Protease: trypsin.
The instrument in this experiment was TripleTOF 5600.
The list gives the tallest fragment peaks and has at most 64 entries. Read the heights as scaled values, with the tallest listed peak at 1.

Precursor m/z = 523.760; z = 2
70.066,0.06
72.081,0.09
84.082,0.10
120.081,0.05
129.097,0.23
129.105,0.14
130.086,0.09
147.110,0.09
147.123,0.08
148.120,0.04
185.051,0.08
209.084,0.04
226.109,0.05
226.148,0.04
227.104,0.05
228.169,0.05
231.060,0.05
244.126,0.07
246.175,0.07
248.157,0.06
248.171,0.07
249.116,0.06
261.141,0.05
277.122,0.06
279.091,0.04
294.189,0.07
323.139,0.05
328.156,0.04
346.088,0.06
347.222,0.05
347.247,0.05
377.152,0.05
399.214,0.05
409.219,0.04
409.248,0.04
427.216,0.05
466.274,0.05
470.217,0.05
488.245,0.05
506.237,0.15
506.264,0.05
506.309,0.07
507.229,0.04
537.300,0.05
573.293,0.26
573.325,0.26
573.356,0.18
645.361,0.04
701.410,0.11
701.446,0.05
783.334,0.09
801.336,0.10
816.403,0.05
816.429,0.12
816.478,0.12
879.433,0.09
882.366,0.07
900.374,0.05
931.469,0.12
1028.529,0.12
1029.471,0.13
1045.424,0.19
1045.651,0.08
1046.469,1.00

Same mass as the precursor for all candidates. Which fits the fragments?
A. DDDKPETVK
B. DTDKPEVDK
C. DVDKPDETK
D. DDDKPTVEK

Final answer: A, DDDKPETVK. b and y ion matches: 11 for A, 3 for B, 4 for C and 8 for D.

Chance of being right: 99%
Peak assignments: y5 573.325, y1-H2O 129.097, y7 816.429, y8 931.469, y6 701.410, b7 801.336, immonium K-NH3 84.082, y1-NH3 130.086, immonium V 72.081, y1 147.110, b7-H2O 783.334, y2 246.175, b8-H2O 882.366, b3 346.088, immonium P 70.066, b5-H2O^2+ 277.122, b8 900.374, y2-H2O 228.169, y3 347.222, internal PETV 427.216, b2 231.060, internal DKPE 470.217